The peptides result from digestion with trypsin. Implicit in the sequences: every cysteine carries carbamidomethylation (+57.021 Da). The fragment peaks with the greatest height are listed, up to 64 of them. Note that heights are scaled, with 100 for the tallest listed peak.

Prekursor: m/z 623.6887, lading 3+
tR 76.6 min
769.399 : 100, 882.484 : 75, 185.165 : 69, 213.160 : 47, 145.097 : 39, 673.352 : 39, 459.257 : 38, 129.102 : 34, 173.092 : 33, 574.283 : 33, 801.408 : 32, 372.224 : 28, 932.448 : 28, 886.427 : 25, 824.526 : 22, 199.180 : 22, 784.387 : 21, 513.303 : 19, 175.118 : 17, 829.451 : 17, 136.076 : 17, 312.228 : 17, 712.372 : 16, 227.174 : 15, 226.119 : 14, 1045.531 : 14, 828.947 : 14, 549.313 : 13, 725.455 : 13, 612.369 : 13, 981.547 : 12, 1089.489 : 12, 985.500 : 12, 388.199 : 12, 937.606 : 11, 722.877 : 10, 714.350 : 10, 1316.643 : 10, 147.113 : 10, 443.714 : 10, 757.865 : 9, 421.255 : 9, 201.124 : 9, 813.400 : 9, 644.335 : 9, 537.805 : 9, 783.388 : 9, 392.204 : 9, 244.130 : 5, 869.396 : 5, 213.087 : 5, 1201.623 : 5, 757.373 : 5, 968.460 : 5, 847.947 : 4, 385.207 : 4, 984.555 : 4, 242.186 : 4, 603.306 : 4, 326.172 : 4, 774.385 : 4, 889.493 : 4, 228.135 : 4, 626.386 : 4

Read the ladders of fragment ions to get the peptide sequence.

From precursor m/z 623.6887 and charge 3+, the neutral mass comes to 1868.044 Da.

y ladder, read from the C-terminal end, beginning with water plus a proton (19.018):
y1 147.113: +128.095 = K
y3 372.224: +225.111 = possibly P + Q (order not shown)
y4 459.257: +87.033 = S
y5 574.283: +115.026 = D
y6 673.352: +99.069 = V
y7 801.408: +128.056 = Q
y8 932.448: +131.040 = M
y9 1045.531: +113.083 = L/I
y? 1201.623: +156.092 = possibly R, or G + V (order not shown)
y? 1316.643: +115.020 = D
What is left from the last y ion to MH+: 552.41 = a gap, not read here

b series, N-terminal residue first, counted from a proton (1.007):
b2 213.160: +212.153 = possibly L/I + V (order not shown)
b3 312.228: +99.068 = V
b? 725.455: +413.227 = a gap, not read here
b? 824.526: +99.071 = V
b? 937.606: +113.080 = L/I

From b 312.228, y 1316.643 and the neutral mass: 241.19 = possibly K + L/I (order not shown)
From b 725.455, y 1201.623 and the neutral mass: 57.02 = G

So far the sequence reads [gap 212.153]V[gap 241.19]DGVLMQVDS[gap 225.111]K, with masses in place of the unread parts. L stands for leucine or isoleucine, which have the same mass.

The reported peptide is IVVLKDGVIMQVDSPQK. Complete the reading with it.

Gap 212.153 -> IV (212.152)
Gap 241.19 -> LK (241.179)
Gap 225.111 -> PQ (225.111)
Total: 1868.044 Da calculated, 1868.044 Da from the precursor.

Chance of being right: 0.99
Ions assigned: 147.113 = y1 | 372.224 = y3 | 459.257 = y4 | 574.283 = y5 | 673.352 = y6 | 801.408 = y7 | 932.448 = y8 | 1045.531 = y9 | 1201.623 = y11 | 1316.643 = y12 | 722.877 = y13^2+ | 828.947 = y15^2+ | 213.160 = b2 | 312.228 = b3 | 725.455 = b7 | 824.526 = b8 | 937.606 = b9 | 129.102 = y1-H2O | 784.387 = y7-NH3 | 392.204 = y7-H2O^2+ | 185.165 = a2 | 226.119 = internal PQ | 228.135 = internal QV | 242.186 = internal LK | 244.130 = internal KD | 385.207 = internal DGVI | 829.451 = y15^2+ iso1